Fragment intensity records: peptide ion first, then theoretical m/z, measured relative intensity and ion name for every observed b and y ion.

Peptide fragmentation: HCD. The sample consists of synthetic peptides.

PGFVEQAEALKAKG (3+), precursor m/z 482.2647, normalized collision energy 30
pico 155.0815 intens. 74 b2
pico 204.1343 intens. 37 y2
pico 275.1714 intens. 29 y3
pico 294.1974 intens. 31 y6^2
pico 302.1499 intens. 57 b3
pico 358.7187 intens. 25 y7^2
pico 394.2372 intens. 22 y8^2
pico 401.2183 intens. 81 b4
pico 403.2664 intens. 54 y4
pico 516.3504 intens. 53 y5
pico 522.7878 intens. 21 y10^2
pico 530.2609 intens. 99 b5
pico 572.3220 intens. 38 y11^2
pico 587.3875 intens. 100 y6
pico 645.8563 intens. 39 y12^2
pico 658.3195 intens. 61 b6
pico 674.3670 intens. 71 y13^2
pico 716.4301 intens. 72 y7
pico 729.3566 intens. 33 b7
pico 787.4672 intens. 61 y8
pico 858.3992 intens. 22 b8
pico 915.5258 intens. 18 y9
pico 1044.5684 intens. 14 y10

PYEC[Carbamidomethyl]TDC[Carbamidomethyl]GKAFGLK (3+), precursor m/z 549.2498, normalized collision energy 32
pico 147.1128 intens. 70 y1
pico 260.1969 intens. 15 y2
pico 261.1234 intens. 57 b2
pico 268.1656 intens. 3 y5^2
pico 317.2183 intens. 34 y3
pico 332.2130 intens. 2 y6^2
pico 360.7238 intens. 6 y7^2
pico 390.1660 intens. 32 b3
pico 440.7391 intens. 59 y8^2
pico 464.2867 intens. 30 y4
pico 498.2526 intens. 10 y9^2
pico 535.3239 intens. 58 y5
pico 548.7764 intens. 27 y10^2
pico 550.1966 intens. 14 b4
pico 556.2128 intens. 2 b9^2
pico 591.7313 intens. 5 b10^2
pico 628.7917 intens. 93 y11^2
pico 651.2443 intens. 5 b5
pico 663.4188 intens. 12 y6
pico 693.3130 intens. 77 y12^2
pico 720.4403 intens. 38 y7
pico 766.2712 intens. 23 b6
pico 774.8447 intens. 100 y13^2
pico 880.4709 intens. 38 y8
pico 926.3019 intens. 4 b7
pico 983.3234 intens. 2 b8
pico 995.4979 intens. 32 y9
pico 1096.5455 intens. 37 y10
pico 1256.5762 intens. 19 y11
pico 1385.6188 intens. 3 y12

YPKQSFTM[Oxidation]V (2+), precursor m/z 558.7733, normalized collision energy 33
pico 118.0863 intens. 23 y1
pico 261.1234 intens. 30 b2
pico 265.1216 intens. 100 y2
pico 366.1693 intens. 32 y3
pico 376.1923 intens. 4 b6^2
pico 389.2183 intens. 20 b3
pico 426.7162 intens. 13 b7^2
pico 477.2417 intens. 46 y8^2
pico 500.2339 intens. 22 b8^2
pico 513.2377 intens. 4 y4
pico 517.2769 intens. 23 b4
pico 604.3090 intens. 18 b5
pico 751.3774 intens. 36 b6
pico 852.4250 intens. 66 b7
pico 856.4233 intens. 34 y7
pico 953.4761 intens. 58 y8
pico 999.4604 intens. 13 b8

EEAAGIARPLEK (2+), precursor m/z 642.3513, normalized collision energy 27
pico 147.1128 intens. 25 y1
pico 259.0925 intens. 50 b2
pico 330.1296 intens. 50 b3
pico 477.7902 intens. 25 y9^2
pico 486.2922 intens. 25 y4
pico 513.3087 intens. 88 y10^2
pico 577.8300 intens. 25 y11^2
pico 713.4304 intens. 88 y6
pico 798.4105 intens. 25 b8
pico 826.5145 intens. 25 y7
pico 883.5359 intens. 100 y8
pico 954.5731 intens. 50 y9
pico 1025.6102 intens. 50 y10
pico 1137.5898 intens. 25 b11

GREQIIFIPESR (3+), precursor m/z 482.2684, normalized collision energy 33
pico 175.1190 intens. 8 y1
pico 214.1299 intens. 1 b2
pico 236.1192 intens. 1 b4^2
pico 244.6268 intens. 24 y4^2
pico 262.1510 intens. 28 y2
pico 292.6612 intens. 4 b5^2
pico 343.1725 intens. 2 b3
pico 349.2032 intens. 2 b6^2
pico 391.1936 intens. 7 y3
pico 422.7374 intens. 2 b7^2
pico 471.2310 intens. 29 b4
pico 488.2463 intens. 100 y4
pico 584.3151 intens. 42 b5
pico 601.3304 intens. 13 y5
pico 697.3992 intens. 23 b6
pico 748.3988 intens. 37 y6
pico 844.4676 intens. 32 b7
pico 861.4828 intens. 3 y7
pico 957.5516 intens. 2 b8

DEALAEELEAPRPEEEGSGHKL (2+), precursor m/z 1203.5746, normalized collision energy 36
pico 245.0768 intens. 49 b2
pico 260.1969 intens. 29 y2
pico 316.1139 intens. 100 b3
pico 397.2558 intens. 14 y3
pico 429.1980 intens. 29 b4
pico 454.2773 intens. 6 y4
pico 500.2351 intens. 18 b5
pico 541.3093 intens. 3 y5
pico 598.3307 intens. 10 y6
pico 629.2777 intens. 13 b6
pico 668.3362 intens. 1 y12^2
pico 703.8548 intens. 4 y13^2
pico 727.3734 intens. 5 y7
pico 758.3203 intens. 14 b7
pico 768.3761 intens. 2 y14^2
pico 824.9181 intens. 6 y15^2
pico 856.4159 intens. 3 y8
pico 871.4044 intens. 5 b8
pico 889.4394 intens. 6 y16^2
pico 953.9607 intens. 3 y17^2
pico 989.4792 intens. 6 y18^2
pico 1000.4470 intens. 4 b9
pico 1046.0212 intens. 4 y19^2
pico 1071.4840 intens. 2 b10
pico 1073.9799 intens. 5 b20^2
pico 1081.5398 intens. 7 y20^2
pico 1082.5112 intens. 7 y10
pico 1138.0273 intens. 28 b21^2
pico 1146.0612 intens. 6 y21^2
pico 1324.6379 intens. 3 b12
pico 1335.6652 intens. 9 y12
pico 1406.7023 intens. 5 y13

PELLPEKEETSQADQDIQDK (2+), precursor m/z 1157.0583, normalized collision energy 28
pico 147.1128 intens. 2 y1
pico 227.1026 intens. 19 b2
pico 262.1397 intens. 8 y2
pico 340.1867 intens. 79 b3
pico 390.1983 intens. 22 y3
pico 453.2708 intens. 47 b4
pico 503.2824 intens. 31 y4
pico 550.3235 intens. 2 b5
pico 618.3093 intens. 10 y5
pico 679.3661 intens. 8 b6
pico 746.3679 intens. 31 y6
pico 784.3779 intens. 2 b14^2
pico 807.4611 intens. 8 b7
pico 817.8788 intens. 3 y14^2
pico 861.3948 intens. 9 y7
pico 905.9207 intens. 10 b16^2
pico 930.9265 intens. 100 y16^2
pico 932.4319 intens. 17 y8
pico 936.5037 intens. 11 b8
pico 962.4627 intens. 4 b17^2
pico 987.4686 intens. 22 y17^2
pico 1026.4921 intens. 9 b18^2
pico 1044.0106 intens. 31 y18^2
pico 1060.4906 intens. 3 y9
pico 1065.5463 intens. 13 b9
pico 1084.0055 intens. 48 b19^2
pico 1108.5319 intens. 4 y19^2
pico 1147.5226 intens. 13 y10
pico 1166.5940 intens. 7 b10
pico 1248.5702 intens. 12 y11
pico 1253.6260 intens. 7 b11
pico 1377.6128 intens. 11 y12
pico 1381.6846 intens. 7 b12
pico 1452.7217 intens. 3 b13
pico 1506.6554 intens. 10 y13
pico 1567.7487 intens. 14 b14
pico 1860.8457 intens. 11 y16

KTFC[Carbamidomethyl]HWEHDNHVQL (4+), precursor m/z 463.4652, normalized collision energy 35
pico 132.1019 intens. 100 y1
pico 230.1499 intens. 6 b2
pico 260.1605 intens. 15 y2
pico 337.6576 intens. 6 b5^2
pico 377.2183 intens. 6 b3
pico 414.5101 intens. 2 b9^3
pico 430.6972 intens. 4 b6^2
pico 452.5244 intens. 6 b10^3
pico 492.2142 intens. 4 y11^3
pico 495.2185 intens. 8 b7^2
pico 498.2107 intens. 38 b11^3
pico 531.2335 intens. 12 b12^3
pico 537.2490 intens. 8 b4
pico 541.2370 intens. 8 y12^3
pico 563.7480 intens. 12 b8^2
pico 573.9197 intens. 4 b13^3
pico 574.9196 intens. 4 y13^3
pico 621.2615 intens. 23 b9^2
pico 678.2830 intens. 75 b10^2
pico 737.8177 intens. 13 y11^2
pico 746.8124 intens. 75 b11^2
pico 796.3466 intens. 10 b12^2
pico 860.3872 intens. 10 b6
pico 989.4298 intens. 12 b7
pico 1241.5156 intens. 4 b9
pico 1355.5586 intens. 8 b10

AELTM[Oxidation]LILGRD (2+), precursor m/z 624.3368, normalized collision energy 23
pico 201.0870 intens. 22 b2
pico 290.1459 intens. 12 y2
pico 314.1711 intens. 39 b3
pico 347.1674 intens. 100 y3
pico 415.2187 intens. 9 b4
pico 460.2514 intens. 65 y4
pico 467.7549 intens. 20 y8^2
pico 524.2970 intens. 31 y9^2
pico 557.8181 intens. 90 b10^2
pico 562.2542 intens. 7 b5
pico 573.3355 intens. 35 y5
pico 675.3382 intens. 52 b6
pico 686.4196 intens. 11 y6
pico 788.4222 intens. 29 b7
pico 833.4550 intens. 16 y7
pico 901.5063 intens. 37 b8
pico 934.5026 intens. 43 y8
pico 958.5278 intens. 9 b9
pico 1047.5867 intens. 15 y9

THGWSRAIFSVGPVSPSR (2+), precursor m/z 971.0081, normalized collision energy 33
pico 175.1190 intens. 70 y1
pico 239.1139 intens. 100 b2
pico 262.1510 intens. 5 y2
pico 296.1353 intens. 41 b3
pico 359.2037 intens. 35 y3
pico 446.2358 intens. 24 y4
pico 482.2146 intens. 11 b4
pico 569.2466 intens. 4 b5
pico 572.2883 intens. 8 b10^2
pico 621.8226 intens. 5 b11^2
pico 642.3569 intens. 14 y6
pico 650.3333 intens. 14 b12^2
pico 686.8884 intens. 5 y13^2
pico 698.8597 intens. 4 b13^2
pico 699.3784 intens. 46 y7
pico 725.3478 intens. 16 b6
pico 730.4044 intens. 8 y14^2
pico 796.3849 intens. 8 b7
pico 798.4468 intens. 11 y8
pico 823.4441 intens. 4 y15^2
pico 851.9548 intens. 16 y16^2
pico 883.9523 intens. 5 b17^2
pico 885.4789 intens. 21 y9
pico 909.4689 intens. 11 b8
pico 920.4843 intens. 15 y17^2
pico 1032.5472 intens. 36 y10
pico 1056.5374 intens. 7 b9
pico 1143.5695 intens. 7 b10
pico 1145.6313 intens. 20 y11
pico 1216.6685 intens. 38 y12
pico 1242.6378 intens. 14 b11
pico 1299.6593 intens. 18 b12
pico 1495.7805 intens. 8 b14
pico 1582.8125 intens. 11 b15
pico 1766.8973 intens. 4 b17

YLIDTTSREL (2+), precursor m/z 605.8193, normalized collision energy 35
pico 277.1547 intens. 42 b2
pico 417.2456 intens. 3 y3
pico 504.2776 intens. 10 y4
pico 505.2657 intens. 2 b4
pico 605.3253 intens. 28 y5
pico 606.3134 intens. 6 b5
pico 706.3730 intens. 63 y6
pico 707.3610 intens. 12 b6
pico 821.4000 intens. 100 y7
pico 934.4840 intens. 100 y8
pico 950.4942 intens. 1 b8
pico 1047.5681 intens. 13 y9